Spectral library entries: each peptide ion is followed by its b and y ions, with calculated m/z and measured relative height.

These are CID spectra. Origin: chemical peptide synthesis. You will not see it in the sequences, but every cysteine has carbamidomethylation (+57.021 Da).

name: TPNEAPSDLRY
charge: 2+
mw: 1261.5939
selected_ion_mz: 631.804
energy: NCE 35
750.38 / 999 <y6>
451.27 / 629 <y3>
513.23 / 370 <b5>
821.42 / 340 <y7>
812.34 / 310 <b8>
581.28 / 270 <y10^2+>
442.19 / 170 <b4>
541.27 / 150 <b10^2+>
950.46 / 90 <y8>
1064.50 / 90 <y9>
199.11 / 40 <b2>
532.75 / 40 <y9^2+>
338.18 / 30 <y2>
653.33 / 30 <y5>
313.15 / 20 <b3>
375.69 / 20 <y6^2+>
566.29 / 20 <y4>
411.21 / 10 <y7^2+>

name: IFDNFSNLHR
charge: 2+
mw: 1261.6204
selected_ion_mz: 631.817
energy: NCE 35
575.28 / 999 <y9^2+>
1002.48 / 949 <y8>
501.74 / 839 <y8^2+>
626.34 / 639 <y5>
887.45 / 430 <y7>
773.41 / 410 <y6>
444.23 / 320 <y7^2+>
1088.52 / 300 <b9>
312.18 / 290 <y2>
539.30 / 240 <y4>
425.26 / 140 <y3>
376.19 / 130 <b3>
261.16 / 110 <b2>
490.23 / 100 <b4>
951.46 / 100 <b8>
1149.54 / 70 <y9>
313.67 / 40 <y5^2+>
387.21 / 40 <y6^2+>
838.37 / 40 <b7>
637.30 / 30 <b5>
724.33 / 20 <b6>

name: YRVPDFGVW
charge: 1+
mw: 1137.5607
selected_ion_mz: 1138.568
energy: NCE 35
631.32 / 999 <b5>
934.48 / 220 <b8>
720.34 / 80 <y6>
516.29 / 70 <b4>
778.39 / 70 <b6>
835.41 / 70 <b7>
419.24 / 60 <b3>
819.40 / 60 <y7>
320.17 / 20 <b2>
975.50 / 20 <y8>